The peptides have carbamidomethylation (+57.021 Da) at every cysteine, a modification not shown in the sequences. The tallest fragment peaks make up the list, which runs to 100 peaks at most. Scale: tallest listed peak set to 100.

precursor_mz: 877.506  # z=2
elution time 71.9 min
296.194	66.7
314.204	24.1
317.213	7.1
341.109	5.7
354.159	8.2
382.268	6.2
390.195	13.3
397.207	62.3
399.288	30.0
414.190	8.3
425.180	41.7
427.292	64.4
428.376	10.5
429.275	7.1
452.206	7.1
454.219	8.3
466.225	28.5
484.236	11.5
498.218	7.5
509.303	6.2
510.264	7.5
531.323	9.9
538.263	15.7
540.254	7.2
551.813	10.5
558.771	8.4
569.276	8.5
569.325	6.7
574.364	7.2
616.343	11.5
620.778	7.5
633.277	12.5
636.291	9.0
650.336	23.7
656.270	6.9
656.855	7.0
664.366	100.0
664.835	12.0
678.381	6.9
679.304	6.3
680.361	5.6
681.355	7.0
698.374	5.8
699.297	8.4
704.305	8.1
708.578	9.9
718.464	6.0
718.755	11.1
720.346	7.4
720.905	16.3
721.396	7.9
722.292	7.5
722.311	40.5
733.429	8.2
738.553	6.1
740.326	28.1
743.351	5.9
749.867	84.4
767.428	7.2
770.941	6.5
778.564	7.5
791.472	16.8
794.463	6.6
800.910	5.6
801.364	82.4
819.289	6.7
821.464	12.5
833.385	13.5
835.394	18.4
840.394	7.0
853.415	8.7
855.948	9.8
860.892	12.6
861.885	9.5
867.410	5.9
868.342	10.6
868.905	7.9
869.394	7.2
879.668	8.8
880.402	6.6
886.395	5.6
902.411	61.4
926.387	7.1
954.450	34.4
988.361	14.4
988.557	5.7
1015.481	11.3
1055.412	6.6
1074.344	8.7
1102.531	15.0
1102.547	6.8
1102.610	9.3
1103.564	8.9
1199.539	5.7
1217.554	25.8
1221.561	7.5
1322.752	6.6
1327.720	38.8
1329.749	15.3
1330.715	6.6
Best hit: LTVIPQDPVLFVGTVR (99%)
Mods: none | Elemental formula: C82H136N20O22 | Monoisotopic mass: 1753.0138 Da | Cleavages seen: 8 of 15 | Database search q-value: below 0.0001 | Precursor neutral mass: 1752.997 Da
Labelled peaks: 296.194 (b3-H2O+) | 314.204 (b3+) | 427.292 (b4+) | 531.323 (y5+) | 551.813 (y10++) | 664.366 (y12++) | 678.381 (y6+) | 720.905 (y13++) | 767.428 (b7+) | 791.472 (y7+) | 1102.610 (y10+) | 1322.752 (b12+) | 1327.720 (y12+)

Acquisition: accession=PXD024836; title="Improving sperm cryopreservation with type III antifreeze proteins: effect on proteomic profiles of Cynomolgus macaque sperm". The sample: organism: Macaca fascicularis; material: sperm. The sample was digested using trypsin. These spectra were measured on timsTOF Pro.